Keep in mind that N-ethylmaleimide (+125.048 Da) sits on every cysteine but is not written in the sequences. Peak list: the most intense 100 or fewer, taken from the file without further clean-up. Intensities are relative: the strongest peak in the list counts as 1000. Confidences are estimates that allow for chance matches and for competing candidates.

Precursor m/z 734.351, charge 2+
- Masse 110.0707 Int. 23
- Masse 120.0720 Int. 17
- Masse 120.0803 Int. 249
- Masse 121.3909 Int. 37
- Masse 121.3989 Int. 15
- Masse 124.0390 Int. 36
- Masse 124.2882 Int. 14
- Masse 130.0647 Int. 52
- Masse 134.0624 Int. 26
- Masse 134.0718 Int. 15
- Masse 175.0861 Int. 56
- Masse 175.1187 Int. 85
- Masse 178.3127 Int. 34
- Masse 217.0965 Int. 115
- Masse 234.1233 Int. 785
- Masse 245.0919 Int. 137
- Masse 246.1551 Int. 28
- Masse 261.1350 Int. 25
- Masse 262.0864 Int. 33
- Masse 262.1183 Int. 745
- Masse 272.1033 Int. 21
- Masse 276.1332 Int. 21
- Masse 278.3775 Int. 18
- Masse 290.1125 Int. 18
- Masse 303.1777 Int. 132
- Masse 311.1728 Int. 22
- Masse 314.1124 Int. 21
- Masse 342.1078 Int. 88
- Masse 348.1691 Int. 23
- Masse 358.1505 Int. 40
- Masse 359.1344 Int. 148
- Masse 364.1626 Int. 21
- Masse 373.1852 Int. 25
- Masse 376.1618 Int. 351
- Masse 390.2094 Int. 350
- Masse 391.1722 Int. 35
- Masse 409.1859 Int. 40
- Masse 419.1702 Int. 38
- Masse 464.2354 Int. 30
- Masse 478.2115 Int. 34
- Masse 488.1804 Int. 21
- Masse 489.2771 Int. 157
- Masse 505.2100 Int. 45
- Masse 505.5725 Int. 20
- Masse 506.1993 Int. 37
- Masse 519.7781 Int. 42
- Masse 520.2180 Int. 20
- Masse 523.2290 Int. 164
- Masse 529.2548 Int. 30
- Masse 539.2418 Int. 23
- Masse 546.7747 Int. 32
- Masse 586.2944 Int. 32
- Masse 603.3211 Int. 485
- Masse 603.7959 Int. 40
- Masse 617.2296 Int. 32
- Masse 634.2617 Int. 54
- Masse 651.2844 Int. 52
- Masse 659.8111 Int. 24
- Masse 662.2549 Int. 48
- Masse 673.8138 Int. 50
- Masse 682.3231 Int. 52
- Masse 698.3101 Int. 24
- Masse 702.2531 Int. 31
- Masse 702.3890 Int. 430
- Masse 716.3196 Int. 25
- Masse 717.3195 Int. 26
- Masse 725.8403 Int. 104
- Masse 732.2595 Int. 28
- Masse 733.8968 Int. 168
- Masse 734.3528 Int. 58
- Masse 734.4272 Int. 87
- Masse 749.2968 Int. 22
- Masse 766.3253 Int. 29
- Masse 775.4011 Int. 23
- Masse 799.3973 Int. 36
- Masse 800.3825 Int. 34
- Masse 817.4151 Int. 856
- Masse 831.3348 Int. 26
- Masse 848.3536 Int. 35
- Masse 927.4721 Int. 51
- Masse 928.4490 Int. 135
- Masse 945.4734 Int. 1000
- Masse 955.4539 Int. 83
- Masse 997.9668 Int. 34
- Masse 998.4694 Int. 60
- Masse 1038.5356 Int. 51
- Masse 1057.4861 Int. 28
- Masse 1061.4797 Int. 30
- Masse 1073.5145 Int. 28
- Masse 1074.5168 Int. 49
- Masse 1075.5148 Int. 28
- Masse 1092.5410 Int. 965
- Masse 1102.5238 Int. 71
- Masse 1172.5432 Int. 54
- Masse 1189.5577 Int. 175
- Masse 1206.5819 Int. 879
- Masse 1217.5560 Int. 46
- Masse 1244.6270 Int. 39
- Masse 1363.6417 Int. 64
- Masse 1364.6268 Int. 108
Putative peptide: NFNFQDVNVSGAR
Estimated probability: 99%
Lower-ranked matches: none in contention
Mods: none
Molecular formula: C63H94N20O21
Monoisotopic mass: 1466.6902 Da
Share of listed intensity explained: 78%
From protein: RHTO0S07e03070g1_1 (FGENESH: predicted gene_7.72, A0A061B724)
Position in protein: 138-150
Protein's organism: Rhodotorula toruloides
Precursor neutral mass: 1466.687 Da
Residues the ladder does not order: N1-F2
Assigned peaks: 945.4734 is y9, 1092.5410 is y10, 1206.5819 is y11, 817.4151 is y8, 234.1233 is a2, 262.1183 is b2, 603.3211 is y6, 702.3890 is y7, 376.1618 is b3, 390.2094 is y4, 120.0803 is imm. F, 1189.5577 is y11-NH3, 523.2290 is b4, 489.2771 is y5, 359.1344 is b3-NH3, 245.0919 is b2-NH3, 928.4490 is y9-NH3, 303.1777 is y3, 725.8403 is precursor-NH3++, 175.1187 is y1, 734.3528 is precursor++, 634.2617 is b5-NH3, 651.2844 is b5, 409.1859 is int(FNF), 603.7959 is y11++, 358.1505 is b3-H2O, 506.1993 is b4-NH3, 799.3973 is y8-H2O, 848.3536 is b7-NH3, 800.3825 is y8-NH3, 546.7747 is y10++, 586.2944 is y6-NH3, 464.2354 is y9-H2O++, 246.1551 is y2, 373.1852 is y4-NH3, 348.1691 is a3, 276.1332 is int(FQ)

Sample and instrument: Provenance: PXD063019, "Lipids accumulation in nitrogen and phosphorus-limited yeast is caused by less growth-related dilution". Organisms in this study: Yarrowia lipolytica and Rhodotorula toruloides. The sample: strain: IFO0880; material: cells; method: label-free data-dependent acquisition, Orbitrap Fusion Lumos. Enzymatic digestion was performed using trypsin. Fragmentation mode: HCD.